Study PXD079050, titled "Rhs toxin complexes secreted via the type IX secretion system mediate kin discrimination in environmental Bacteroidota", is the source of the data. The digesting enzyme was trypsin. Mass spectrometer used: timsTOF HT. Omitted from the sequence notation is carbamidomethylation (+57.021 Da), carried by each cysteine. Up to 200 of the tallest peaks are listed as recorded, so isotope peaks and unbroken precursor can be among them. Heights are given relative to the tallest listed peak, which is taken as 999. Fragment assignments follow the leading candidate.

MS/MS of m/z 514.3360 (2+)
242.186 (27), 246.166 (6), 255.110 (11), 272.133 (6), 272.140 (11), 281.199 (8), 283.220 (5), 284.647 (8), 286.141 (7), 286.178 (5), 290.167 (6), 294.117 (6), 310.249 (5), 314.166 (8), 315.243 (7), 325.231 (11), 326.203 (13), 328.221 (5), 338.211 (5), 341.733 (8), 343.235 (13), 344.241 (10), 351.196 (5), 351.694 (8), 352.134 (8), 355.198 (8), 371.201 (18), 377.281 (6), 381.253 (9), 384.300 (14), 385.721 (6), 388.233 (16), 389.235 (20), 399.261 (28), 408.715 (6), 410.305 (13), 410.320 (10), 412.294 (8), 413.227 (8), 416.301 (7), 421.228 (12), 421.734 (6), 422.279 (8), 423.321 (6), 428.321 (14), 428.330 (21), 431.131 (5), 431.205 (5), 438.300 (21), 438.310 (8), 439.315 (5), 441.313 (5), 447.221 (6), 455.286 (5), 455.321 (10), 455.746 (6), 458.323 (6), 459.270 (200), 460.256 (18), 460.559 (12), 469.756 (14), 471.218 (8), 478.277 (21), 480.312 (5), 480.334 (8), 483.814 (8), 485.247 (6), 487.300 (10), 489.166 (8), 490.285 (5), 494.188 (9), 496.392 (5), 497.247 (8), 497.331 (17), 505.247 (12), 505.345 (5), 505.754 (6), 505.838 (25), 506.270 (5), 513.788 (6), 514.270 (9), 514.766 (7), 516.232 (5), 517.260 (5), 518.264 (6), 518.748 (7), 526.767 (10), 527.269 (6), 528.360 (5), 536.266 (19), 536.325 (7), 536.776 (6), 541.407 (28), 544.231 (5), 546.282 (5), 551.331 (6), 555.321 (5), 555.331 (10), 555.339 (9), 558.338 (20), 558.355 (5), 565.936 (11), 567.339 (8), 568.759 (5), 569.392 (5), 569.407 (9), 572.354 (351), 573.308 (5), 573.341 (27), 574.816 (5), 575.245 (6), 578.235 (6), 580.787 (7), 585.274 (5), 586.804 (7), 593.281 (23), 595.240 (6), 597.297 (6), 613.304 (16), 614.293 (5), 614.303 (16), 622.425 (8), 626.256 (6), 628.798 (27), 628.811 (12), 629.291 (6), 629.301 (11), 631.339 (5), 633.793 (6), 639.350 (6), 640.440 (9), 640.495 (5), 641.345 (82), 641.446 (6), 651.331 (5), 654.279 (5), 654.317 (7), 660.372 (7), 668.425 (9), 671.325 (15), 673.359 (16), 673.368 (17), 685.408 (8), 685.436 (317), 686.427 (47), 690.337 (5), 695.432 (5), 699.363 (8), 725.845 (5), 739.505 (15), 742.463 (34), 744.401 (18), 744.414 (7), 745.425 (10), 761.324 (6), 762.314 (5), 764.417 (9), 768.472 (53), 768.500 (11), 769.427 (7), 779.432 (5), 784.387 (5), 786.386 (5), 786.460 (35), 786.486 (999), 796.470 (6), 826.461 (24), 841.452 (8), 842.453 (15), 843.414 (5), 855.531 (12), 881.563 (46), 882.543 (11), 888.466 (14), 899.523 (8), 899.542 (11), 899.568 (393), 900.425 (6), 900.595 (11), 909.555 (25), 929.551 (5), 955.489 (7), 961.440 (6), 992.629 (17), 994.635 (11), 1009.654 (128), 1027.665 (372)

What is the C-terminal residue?
R = arginine.

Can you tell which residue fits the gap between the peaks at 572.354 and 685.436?
A residue mass of 113.084, that of leucine or isoleucine (L/I), matches the observed gap of 113.082.

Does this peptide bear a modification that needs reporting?
No modifications to list.

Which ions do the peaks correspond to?
388.233 is y3, 459.270 is y4, 572.354 is y5, 685.436 is y6, 786.486 is y7, 899.568 is y8, 242.186 is b2, 343.235 is b3, 569.407 is b5, 640.440 is b6, 739.505 is b7, 272.140 is y2-NH3, 371.201 is y3-NH3, 555.331 is y5-NH3, 768.472 is y7-H2O, 881.563 is y8-H2O, 882.543 is y8-NH3, 438.310 is b4-H2O, 622.425 is b6-H2O, 315.243 is a3, 541.407 is a5, 1027.665 is prec, 399.261 is int(TIIA), 641.446 is b6 isotope

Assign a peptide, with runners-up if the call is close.
- KLTIIAVNR (99%)